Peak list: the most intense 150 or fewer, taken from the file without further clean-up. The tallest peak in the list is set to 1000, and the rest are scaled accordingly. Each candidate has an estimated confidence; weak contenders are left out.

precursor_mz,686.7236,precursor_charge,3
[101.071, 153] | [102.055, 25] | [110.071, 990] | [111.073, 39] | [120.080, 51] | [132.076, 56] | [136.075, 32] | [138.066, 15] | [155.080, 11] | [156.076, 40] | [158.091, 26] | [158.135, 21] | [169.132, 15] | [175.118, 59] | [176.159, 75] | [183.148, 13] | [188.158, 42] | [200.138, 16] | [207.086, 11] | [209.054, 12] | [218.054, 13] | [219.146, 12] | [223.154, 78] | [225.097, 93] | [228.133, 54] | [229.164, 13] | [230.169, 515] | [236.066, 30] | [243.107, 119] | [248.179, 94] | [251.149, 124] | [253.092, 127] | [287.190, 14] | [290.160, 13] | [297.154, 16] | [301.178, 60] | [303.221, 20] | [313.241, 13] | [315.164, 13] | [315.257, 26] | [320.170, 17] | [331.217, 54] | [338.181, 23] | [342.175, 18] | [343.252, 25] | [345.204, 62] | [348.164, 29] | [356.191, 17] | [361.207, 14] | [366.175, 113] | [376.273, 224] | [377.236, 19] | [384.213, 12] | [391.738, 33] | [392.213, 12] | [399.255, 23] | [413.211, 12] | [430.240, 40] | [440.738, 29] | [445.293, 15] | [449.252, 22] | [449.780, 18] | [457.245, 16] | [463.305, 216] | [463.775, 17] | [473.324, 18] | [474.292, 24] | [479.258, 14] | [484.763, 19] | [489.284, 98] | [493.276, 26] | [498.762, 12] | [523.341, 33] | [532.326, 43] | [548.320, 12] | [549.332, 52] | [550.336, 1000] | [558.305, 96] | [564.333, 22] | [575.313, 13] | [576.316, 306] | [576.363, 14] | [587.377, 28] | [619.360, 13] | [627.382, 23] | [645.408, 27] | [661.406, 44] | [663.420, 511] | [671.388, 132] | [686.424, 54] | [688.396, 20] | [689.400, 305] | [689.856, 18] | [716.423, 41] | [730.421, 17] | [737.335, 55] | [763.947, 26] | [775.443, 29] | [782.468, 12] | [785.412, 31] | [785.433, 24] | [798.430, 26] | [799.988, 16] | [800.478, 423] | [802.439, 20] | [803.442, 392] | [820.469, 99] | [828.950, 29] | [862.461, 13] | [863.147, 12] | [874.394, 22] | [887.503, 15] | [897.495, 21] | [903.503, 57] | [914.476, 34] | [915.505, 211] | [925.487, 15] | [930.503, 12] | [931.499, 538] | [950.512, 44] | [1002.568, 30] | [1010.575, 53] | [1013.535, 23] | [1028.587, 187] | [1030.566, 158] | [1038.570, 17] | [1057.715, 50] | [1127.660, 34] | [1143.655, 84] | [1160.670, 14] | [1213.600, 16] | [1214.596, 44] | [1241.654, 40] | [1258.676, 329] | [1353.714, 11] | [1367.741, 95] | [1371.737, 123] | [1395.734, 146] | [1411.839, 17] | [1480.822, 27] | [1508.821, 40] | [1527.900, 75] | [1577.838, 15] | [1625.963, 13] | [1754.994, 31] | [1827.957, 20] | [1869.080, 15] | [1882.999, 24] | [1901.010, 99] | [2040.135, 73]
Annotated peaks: y1 +K[+229.1629] 376.273, y2 +S 463.305, y3 +S 550.336, y4 +L 663.420, y5 +H 800.478, y6 +D 915.505, y7 +L 1028.587, y8 +V 1127.660, y8++ 564.333, y12++ 785.433, y13++ +S 828.950, b1 +[+229.1629]-T 331.217, b3 +AS 489.284, b4 +S 576.316, b5 +L 689.400, b6 +N 803.442, b7 +Q 931.499, b8 +V 1030.566, b9 +L 1143.655, b10 +D 1258.676, b11 +H 1395.734, b12 +L 1508.821, b13++ +S 798.430, y2-H2O 445.293, y2-H2O++ 223.154, y3-H2O 532.326, y4-H2O 645.408, y5-H2O 782.468, y5-H2O++ 391.738, y6-H2O 897.495, y6-H2O++ 449.252, y7-H2O 1010.575, y9-H2O++ 619.360, b4-H2O 558.305, b5-H2O 671.388, b7-NH3 914.476, b8-NH3 1013.535, b10-NH3 1241.654, b11-NH3++ 689.856, b13-H2O 1577.838, a1 303.221, a4 548.320, a5 661.406, a6 775.443, a7 903.503, a8 1002.568, a11 1367.741, a12 1480.822, int(LN-CO) 200.138, int(DH-CO) 225.097, int(LN) 228.133, int(NQ) 243.107, int(HL) 251.149, int(DH) 253.092, int(SLN-H2O) 297.154, int(SLN) 315.164, int(HLS-H2O) 320.170, int(HLS) 338.181, int(NQV) 342.175, int(LNQ) 356.191, int(LDH) 366.175, int(LDHL) 479.258, Q immonium 101.071, H immonium 110.071, intact tag 230.169, H immonium M+1 111.073
Assignment: [+229.1629]-TASSLNQVLDHLSSK[+229.1629] - 99%
Mods: a TMT 6/10/11-plex tag on the N-terminus and a TMT 6/10/11-plex tag on K15; Chemical formula: C83[13C]8H154N22[15N]2O29; Calculated mass: 2057.1523 Da; Protein match: Doublecortin domain-containing protein (NEMVEDRAFT_v1g94939, A7RVP9); Position in protein: 148-162; Taxon: Nematostella vectensis; Measured neutral mass: 2057.149 Da; Order taken from the database: none

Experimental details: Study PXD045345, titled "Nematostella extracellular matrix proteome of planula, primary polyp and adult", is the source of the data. Species of origin: Nematostella vectensis. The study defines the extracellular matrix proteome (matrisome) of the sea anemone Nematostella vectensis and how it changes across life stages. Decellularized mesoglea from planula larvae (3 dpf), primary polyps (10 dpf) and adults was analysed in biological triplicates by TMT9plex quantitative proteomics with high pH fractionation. Conditions of this sample: material: decellularized mesoglea (extracellular matrix). Digestion: trypsin. For these measurements the instrument was Q Exactive.